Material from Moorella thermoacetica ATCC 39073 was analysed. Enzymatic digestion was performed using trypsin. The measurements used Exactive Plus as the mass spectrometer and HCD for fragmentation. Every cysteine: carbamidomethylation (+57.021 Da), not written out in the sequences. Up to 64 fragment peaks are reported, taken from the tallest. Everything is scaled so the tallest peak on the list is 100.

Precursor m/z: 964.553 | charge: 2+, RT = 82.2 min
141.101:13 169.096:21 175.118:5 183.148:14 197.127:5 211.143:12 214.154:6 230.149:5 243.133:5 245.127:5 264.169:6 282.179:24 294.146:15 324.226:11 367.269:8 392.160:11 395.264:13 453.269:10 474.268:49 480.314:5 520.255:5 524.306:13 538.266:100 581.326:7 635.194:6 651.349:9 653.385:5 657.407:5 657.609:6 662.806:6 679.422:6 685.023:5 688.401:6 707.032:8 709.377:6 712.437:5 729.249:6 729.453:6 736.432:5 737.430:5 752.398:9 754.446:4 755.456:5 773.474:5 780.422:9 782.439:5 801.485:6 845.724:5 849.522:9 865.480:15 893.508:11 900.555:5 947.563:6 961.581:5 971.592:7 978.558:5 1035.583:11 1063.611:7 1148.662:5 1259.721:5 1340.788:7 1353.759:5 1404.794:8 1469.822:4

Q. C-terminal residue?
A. Lysine (K)

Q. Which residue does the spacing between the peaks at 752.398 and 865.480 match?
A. The difference is 113.082, which corresponds to leucine or isoleucine (L/I), residue mass 113.084.

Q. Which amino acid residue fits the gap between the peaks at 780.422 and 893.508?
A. For a gap of 113.086, the match is leucine or isoleucine (L/I), with residue mass 113.084.

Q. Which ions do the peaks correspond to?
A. {"y2": 294.146, "y4": 538.266, "y5": 651.349, "y6": 752.398, "y7": 865.480, "y9": 1035.583, "y10": 1148.662, "y13": 1404.794, "b2": 169.096, "b3": 282.179, "b4": 395.264, "b5": 524.306, "b6": 581.326, "b8": 780.422, "b9": 893.508, "b11": 1063.611, "y2-64": 230.149, "y4-64": 474.268, "y4-18": 520.255, "y6-64": 688.401, "y7-64": 801.485, "y8-64": 900.555, "y9-64": 971.592, "y13-64": 1340.788, "y14-64": 1469.822, "b3-18": 264.169, "b13-18": 1259.721, "a2": 141.101, "a4": 367.269, "int PI-28": 183.148, "int PI": 211.143, "int LE": 243.133, "int PF": 245.127, "int PIL": 324.226, "int PFM(ox)": 392.160, "int PILE": 453.269}

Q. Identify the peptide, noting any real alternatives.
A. APILEGAQLAVLTIPFM(ox)K
Conf.: near certain, 99%

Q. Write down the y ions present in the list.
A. y2, y4, y5, y6, y7, y9, y10 and y13.

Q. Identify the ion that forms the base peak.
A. At m/z 538.266 the ion is y4, which denotes the last 4 residues (PFMK), charge 1+.

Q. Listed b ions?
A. b2, b3, b4, b5, b6, b8, b9 and b11.